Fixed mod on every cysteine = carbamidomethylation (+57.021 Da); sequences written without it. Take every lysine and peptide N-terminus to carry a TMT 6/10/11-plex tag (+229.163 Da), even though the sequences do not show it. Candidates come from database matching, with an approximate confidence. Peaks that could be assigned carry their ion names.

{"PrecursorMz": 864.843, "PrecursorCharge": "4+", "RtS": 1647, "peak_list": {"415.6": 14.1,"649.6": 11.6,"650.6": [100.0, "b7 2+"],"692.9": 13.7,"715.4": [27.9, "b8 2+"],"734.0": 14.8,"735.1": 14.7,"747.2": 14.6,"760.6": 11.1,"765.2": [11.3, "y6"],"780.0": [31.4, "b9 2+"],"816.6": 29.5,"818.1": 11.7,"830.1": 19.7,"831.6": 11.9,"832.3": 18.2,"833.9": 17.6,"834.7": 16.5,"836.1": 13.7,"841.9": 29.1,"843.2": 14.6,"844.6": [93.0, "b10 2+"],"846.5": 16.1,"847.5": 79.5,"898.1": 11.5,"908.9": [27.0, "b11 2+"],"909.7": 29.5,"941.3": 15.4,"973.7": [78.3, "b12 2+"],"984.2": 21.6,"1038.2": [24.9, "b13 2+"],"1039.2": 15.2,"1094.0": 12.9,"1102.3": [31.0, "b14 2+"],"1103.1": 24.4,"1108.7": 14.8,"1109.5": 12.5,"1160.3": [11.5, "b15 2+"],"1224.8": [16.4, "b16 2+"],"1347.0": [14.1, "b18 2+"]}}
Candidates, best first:
  KNEPEDEEEEEEEEDEDEEEEDED	very high
Mods: only the fixed ones
Calculated monoisotopic mass: 3455.3433 Da
Matched intensity: 47%
Bond coverage: 11 of 23
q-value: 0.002
Source protein: High mobility group protein B2 (HMGB2, P26583)
Species: Homo sapiens

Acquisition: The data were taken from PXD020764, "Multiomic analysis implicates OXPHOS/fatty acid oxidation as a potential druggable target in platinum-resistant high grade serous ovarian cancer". Biological source: Homo sapiens. Conditions of this sample: material: cells; health: high grade serous ovarian cancer; extract: acetyl-lysine peptide enrichment (acetylome); multiplexed conditions: cell line pairs (platinum-sensitive and resistant), carboplatin 8 h, 24 h or vehicle, plus bridge channel. Digestion was done with trypsin. The spectra come from Orbitrap Fusion, and fragmentation was by CID. Fragment m/z values are accurate only to about 0.5.